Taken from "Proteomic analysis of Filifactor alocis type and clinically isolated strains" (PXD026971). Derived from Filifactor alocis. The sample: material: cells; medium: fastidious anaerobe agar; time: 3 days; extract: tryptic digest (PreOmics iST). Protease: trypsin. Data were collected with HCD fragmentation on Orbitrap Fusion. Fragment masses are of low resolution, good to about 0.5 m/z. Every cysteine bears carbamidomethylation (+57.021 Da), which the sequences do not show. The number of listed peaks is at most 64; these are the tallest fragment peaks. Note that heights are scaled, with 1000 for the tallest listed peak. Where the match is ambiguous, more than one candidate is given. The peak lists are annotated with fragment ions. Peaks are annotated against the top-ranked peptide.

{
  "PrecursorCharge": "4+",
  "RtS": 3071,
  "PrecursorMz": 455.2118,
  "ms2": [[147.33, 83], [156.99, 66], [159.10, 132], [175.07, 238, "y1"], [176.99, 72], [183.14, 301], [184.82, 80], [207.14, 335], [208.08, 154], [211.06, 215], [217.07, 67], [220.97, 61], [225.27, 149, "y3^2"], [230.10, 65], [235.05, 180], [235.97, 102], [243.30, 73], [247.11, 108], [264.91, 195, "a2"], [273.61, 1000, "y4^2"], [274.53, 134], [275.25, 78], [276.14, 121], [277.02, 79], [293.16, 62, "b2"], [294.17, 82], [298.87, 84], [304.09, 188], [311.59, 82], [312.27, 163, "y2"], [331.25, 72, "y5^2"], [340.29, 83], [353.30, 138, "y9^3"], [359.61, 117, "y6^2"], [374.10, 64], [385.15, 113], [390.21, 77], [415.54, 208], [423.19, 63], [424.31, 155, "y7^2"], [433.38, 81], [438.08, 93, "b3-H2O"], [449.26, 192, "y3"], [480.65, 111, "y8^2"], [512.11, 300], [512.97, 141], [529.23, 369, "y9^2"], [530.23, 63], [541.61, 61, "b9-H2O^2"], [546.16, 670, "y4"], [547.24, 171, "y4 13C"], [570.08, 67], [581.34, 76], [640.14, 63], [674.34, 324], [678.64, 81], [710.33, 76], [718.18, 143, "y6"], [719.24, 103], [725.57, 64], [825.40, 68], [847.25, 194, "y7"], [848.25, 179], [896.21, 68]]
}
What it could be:
#1 EYYGTFPIEGDPHHR | 99%
Mods: none; Calculated mass: 1816.8169 Da; Error: +0.7 ppm; Share of listed intensity explained: 45%; Cleavages seen: 10 of 14; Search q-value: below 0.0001; Taxon: Filifactor alocis; Measured neutral mass: 1816.818 Da